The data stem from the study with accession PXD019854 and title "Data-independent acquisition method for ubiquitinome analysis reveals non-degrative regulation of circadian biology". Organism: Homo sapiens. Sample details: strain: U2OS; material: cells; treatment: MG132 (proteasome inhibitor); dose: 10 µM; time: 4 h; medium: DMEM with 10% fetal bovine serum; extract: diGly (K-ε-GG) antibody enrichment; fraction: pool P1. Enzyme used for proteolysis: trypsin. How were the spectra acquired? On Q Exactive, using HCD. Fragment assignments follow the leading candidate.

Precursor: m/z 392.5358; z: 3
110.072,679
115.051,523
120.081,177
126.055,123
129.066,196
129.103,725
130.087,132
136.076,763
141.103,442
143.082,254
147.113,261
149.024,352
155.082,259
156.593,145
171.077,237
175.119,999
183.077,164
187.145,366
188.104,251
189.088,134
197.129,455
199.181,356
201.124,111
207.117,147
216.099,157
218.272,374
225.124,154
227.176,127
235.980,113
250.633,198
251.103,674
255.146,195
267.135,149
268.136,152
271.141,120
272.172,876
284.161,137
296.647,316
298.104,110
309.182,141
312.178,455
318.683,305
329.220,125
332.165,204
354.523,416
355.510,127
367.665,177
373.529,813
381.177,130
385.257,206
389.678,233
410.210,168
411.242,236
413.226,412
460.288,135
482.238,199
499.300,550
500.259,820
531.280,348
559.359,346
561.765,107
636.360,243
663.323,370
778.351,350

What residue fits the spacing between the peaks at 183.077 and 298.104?
The distance between the peaks is 115.027, which fits the residue mass of aspartate (D), 115.027.

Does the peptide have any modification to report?
The answer is yes: cyclisation to pyroglutamate on the N-terminus and a diglycine remnant of ubiquitin on K4.

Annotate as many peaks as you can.
175.119 [y1], 272.172 [y2], 385.257 [y3], 499.300 [y4], 636.360 [y5], 318.683 [y5²⁺], 183.077 [b2], 298.104 [b3], 255.146 [y2-NH3], 155.082 [a2], 110.072 [imm H]

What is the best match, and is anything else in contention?
[Gln->pyro-Glu]-QADK[GG]HNIPR
Match confidence: 99%

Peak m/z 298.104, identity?
The signal at m/z 298.104 is annotated b3: the first 3 residues (QAD), charge 1+.

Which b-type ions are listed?
b2 and b3.